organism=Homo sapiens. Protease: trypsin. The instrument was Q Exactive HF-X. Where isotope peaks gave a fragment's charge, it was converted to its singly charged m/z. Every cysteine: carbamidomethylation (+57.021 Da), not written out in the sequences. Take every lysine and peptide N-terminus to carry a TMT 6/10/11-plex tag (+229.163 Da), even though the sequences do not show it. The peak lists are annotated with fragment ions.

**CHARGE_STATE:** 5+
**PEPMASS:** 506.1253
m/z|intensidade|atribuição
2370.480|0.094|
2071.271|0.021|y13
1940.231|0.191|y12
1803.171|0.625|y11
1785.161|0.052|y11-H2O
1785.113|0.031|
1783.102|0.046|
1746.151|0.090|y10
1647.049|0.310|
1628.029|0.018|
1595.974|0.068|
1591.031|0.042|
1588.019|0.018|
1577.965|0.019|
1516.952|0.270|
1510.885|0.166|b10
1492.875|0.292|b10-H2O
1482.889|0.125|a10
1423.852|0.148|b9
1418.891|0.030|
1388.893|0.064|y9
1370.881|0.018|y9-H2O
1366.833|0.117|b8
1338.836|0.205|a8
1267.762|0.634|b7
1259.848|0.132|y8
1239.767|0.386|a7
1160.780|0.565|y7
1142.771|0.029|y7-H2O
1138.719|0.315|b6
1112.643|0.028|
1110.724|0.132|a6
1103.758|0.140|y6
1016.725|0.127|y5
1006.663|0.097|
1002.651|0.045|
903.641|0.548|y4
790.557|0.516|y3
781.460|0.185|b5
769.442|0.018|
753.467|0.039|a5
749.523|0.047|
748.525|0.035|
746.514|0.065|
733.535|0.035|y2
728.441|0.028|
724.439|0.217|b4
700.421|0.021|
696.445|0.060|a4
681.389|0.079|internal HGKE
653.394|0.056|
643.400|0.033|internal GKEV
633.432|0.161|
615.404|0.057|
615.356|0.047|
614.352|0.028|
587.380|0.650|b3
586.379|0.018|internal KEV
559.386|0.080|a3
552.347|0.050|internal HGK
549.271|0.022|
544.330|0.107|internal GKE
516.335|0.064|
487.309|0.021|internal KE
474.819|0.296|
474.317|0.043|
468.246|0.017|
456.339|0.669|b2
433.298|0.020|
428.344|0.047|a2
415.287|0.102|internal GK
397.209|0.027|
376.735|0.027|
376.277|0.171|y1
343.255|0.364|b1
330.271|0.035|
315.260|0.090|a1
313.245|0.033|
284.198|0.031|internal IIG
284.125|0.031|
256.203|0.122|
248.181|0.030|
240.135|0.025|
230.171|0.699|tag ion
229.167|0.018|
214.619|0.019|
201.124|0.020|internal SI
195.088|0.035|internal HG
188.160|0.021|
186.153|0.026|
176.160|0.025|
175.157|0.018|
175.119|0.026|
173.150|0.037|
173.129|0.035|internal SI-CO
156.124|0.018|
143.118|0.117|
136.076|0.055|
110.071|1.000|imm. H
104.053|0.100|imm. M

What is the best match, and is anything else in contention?
LLMHGKEVGSIIGKK
Confidence: 0.99

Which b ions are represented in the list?
b1, b2, b3, b4, b5, b6, b7, b8, b9 and b10.

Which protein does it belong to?
Poly(rC)-binding protein 1 (PCBP1, Q15365), residues 18 to 32 (other genes whose proteins hold it: 2).

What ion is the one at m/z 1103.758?
Peak at m/z 1103.758, assigned y6: the last 6 residues (SIIGKK), charge 1+.